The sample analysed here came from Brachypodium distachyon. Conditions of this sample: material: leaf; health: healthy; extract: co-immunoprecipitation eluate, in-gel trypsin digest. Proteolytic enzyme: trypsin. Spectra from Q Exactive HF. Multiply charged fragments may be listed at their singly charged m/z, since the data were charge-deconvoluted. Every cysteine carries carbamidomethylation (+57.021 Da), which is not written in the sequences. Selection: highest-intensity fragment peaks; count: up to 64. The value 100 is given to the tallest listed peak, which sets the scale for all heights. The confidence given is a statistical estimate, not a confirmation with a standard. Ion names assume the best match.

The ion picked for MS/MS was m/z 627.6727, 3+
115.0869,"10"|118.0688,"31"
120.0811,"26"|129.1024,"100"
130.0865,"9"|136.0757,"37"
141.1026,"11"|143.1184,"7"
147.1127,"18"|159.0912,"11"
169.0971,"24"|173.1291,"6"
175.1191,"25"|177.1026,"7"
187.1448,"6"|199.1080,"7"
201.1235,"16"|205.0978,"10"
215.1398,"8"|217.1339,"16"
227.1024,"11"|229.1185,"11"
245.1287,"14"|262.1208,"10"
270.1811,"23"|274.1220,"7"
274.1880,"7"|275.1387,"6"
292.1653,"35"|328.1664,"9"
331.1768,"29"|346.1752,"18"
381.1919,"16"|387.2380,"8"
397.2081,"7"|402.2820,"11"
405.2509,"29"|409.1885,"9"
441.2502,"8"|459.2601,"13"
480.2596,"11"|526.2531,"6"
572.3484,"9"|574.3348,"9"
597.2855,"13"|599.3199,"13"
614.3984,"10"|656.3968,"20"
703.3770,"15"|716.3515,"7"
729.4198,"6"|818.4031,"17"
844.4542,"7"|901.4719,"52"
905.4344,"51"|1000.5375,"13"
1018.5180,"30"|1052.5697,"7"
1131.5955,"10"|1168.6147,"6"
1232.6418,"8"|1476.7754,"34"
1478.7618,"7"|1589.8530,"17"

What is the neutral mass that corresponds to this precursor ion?
1879.996 Da, from (m/z − 1.00728) × 3.

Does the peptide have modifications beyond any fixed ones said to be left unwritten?
Yes. To be listed: deamidation on N13.

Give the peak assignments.
| m/z | ion |
|---|---|
| 175.1191 | y1 |
| 274.1880 | y2 |
| 402.2820 | y3 |
| 574.3348 | y5 |
| 703.3770 | y6 |
| 818.4031 | y7 |
| 905.4344 | y8 |
| 1018.5180 | y9 |
| 1131.5955 | y10 |
| 1232.6418 | y11 |
| 1476.7754 | y13 |
| 1589.8530 | y14 |
| 292.1653 | b2 |
| 405.2509 | b3 |
| 275.1387 | b2-NH3 |
| 387.2380 | b3-H2O |
| 328.1664 | int PFT-H2O |
| 346.1752 | int PFT |
| 459.2601 | int LPFT |
| 572.3484 | int PFTLL |
| 120.0811 | imm(F) |
| 136.0757 | imm(Y) |

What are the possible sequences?
YKLPFTLLSDEGN[Deamidated]KVR
Match probability: 98%

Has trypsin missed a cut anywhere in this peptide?
2 missed: after K2 and K14.